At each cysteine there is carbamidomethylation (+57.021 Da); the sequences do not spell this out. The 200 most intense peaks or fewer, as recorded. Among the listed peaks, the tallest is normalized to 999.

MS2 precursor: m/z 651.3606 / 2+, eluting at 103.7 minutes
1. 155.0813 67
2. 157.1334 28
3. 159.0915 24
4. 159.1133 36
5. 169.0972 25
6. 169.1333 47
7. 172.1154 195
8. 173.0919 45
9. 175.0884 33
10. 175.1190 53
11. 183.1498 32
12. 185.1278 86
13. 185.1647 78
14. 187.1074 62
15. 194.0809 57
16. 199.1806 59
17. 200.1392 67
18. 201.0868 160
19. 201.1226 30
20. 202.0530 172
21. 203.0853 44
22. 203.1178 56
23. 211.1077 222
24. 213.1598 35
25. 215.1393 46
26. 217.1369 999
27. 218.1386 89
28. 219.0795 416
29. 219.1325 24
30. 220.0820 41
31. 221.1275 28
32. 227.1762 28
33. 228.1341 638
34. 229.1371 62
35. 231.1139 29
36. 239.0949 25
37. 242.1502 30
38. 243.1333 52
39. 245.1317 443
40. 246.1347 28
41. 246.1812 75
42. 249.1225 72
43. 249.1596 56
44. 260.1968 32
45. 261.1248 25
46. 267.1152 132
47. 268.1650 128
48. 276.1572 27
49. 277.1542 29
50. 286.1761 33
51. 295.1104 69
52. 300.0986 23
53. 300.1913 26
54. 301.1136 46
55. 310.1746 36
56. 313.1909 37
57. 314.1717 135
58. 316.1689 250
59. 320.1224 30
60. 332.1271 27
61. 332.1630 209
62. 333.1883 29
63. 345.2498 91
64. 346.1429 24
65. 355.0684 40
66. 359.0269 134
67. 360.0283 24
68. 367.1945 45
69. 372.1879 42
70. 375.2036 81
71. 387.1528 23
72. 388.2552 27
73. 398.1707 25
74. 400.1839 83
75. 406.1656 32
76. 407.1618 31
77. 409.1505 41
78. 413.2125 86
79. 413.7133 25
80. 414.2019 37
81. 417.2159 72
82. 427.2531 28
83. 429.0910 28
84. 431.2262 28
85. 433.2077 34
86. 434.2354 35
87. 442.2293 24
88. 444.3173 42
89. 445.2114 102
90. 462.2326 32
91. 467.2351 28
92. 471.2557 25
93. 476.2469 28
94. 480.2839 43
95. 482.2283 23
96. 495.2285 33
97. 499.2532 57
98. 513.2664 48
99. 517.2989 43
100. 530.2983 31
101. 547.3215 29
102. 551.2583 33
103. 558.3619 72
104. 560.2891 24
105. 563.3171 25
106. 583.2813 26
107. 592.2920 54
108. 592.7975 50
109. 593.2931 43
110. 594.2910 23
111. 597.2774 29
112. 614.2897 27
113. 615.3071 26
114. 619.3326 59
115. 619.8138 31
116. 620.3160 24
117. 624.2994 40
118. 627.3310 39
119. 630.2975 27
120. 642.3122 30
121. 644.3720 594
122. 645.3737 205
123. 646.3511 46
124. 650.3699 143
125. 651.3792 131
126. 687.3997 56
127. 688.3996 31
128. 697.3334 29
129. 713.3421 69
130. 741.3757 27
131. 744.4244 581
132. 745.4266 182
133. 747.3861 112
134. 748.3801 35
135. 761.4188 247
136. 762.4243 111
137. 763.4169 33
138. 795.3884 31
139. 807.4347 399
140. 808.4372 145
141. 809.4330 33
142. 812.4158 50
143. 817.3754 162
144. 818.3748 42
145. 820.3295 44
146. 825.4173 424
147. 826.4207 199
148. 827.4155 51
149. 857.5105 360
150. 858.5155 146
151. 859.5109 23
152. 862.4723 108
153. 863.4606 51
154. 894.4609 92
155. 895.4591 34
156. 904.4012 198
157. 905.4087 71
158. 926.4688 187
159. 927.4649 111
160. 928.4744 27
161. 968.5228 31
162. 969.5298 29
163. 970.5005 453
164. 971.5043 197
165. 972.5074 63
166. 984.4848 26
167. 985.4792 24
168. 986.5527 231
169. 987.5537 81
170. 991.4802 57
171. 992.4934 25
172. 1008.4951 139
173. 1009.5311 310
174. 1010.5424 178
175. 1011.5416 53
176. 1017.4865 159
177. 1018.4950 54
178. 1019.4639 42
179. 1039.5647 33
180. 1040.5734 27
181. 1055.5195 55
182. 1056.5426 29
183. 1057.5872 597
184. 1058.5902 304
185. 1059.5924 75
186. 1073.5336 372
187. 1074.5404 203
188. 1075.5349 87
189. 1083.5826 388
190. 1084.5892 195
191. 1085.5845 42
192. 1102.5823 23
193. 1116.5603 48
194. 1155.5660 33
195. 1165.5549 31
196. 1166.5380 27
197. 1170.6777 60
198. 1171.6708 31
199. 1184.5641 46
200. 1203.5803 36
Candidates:
* MLAELGENVVVK, 0.99
Modifications: none
Calculated mass: 1300.7061 Da
Bonds covered: 10 of 11
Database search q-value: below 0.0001
Protein: Probable transaldolase (tal, O66520)
Protein positions: 72-83
Precursor neutral mass: 1300.707 Da
Matched peaks: 217.14 a2; 218.14 a2 M+1; 245.13 b2; 246.13 b2 M+1; 246.18 y2; 301.11 int(GEN); 314.17 int(LAE); 316.17 b3; 345.25 y3; 400.18 int(GENV); 417.22 a4; 427.25 int(LAEL); 442.23 int(ENVV); 444.32 y4; 445.21 b4; 558.36 y5; 687.40 y6; 688.40 y6 M+1; 744.42 y7; 745.43 y7 M+1; 857.51 y8; 858.52 y8 M+1; 986.55 y9; 987.55 y9 M+1; 1056.54 b10; 1057.59 y10; 1058.59 y10 M+1; 1059.59 y10 M+2; 1170.68 y11; 1171.67 y11 M+1
Probable second peptide in the scan: AM(ox)IYYPLTTGR [z=2] - 175.12 y1; 219.08 b2; 332.16 b3; 333.19 y3; 434.24 y4; 495.23 b4; 547.32 y5; 644.37 y6; 807.43 y7; 970.50 y8; 1083.58 y9

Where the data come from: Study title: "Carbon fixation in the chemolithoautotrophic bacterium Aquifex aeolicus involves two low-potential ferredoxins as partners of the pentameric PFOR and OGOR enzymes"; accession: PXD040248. The sample is from Aquifex aeolicus. Sample conditions: strain: VF5; material: cells; medium: SME mineral medium with thiosulfate under H2/CO2; time: late exponential phase; extract: total protein extract (5% SDS), S-Trap digestion. Proteins were proteolysed with trypsin. Fragmentation by HCD; spectra measured on Q Exactive.